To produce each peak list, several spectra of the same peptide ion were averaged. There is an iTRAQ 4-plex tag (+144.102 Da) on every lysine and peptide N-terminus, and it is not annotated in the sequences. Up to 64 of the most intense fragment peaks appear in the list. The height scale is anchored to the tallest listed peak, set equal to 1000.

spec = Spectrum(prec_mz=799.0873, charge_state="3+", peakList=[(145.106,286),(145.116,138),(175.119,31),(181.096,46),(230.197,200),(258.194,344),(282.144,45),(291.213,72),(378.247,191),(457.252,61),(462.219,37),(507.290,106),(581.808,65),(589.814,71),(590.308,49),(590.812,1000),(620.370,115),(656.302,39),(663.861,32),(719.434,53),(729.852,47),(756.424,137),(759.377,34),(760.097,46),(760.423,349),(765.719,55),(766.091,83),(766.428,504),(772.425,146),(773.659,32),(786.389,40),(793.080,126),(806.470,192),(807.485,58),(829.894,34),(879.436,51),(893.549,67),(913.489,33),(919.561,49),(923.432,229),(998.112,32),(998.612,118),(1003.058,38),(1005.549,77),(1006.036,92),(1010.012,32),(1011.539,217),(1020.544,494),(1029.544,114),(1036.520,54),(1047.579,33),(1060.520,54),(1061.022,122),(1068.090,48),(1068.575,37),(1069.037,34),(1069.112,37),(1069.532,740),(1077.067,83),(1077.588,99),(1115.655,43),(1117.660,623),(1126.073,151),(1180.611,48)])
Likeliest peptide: LPNNSSRPST(ph)PTISVLESK - 75%; else LPNNSSRPS(ph)TPTISVLESK - 20%
These differ only in where the modification sits.
Protein's organism: Mus musculus
Annotation (top candidate):
| m/z | ion |
|---|---|
| 145.11 | intact tag |
| 230.20 | a1 |
| 258.19 | b1 |
| 291.21 | y1 |
| 378.25 | y2 |
| 457.25 | b7++ |
| 507.29 | y3 |
| 590.81 | b10-H3PO4++ |
| 620.37 | y4 |
| 656.30 | int PNNSSR |
| 719.43 | y5 |
| 729.85 | b12-H2O++ |
| 766.43 | prec-H3PO4+++ |
| 786.39 | b13-H2O++ |
| 793.08 | prec-H2O+++ |
| 806.47 | y6 |
| 807.49 | y6 iso1 |
| 829.89 | b14-H2O++ |
| 879.44 | b15-H2O++ |
| 913.49 | b7 |
| 919.56 | y7 |
| 1020.54 | y18-H3PO4++ |
| 1060.52 | y18-H2O++ |
| 1061.02 | y18-NH3++ |
| 1069.53 | y18++ |
| 1117.66 | y9 |
| 1180.61 | b10-H3PO4 |

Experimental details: The specimen is from Mus musculus. Fragmentation technique: HCD.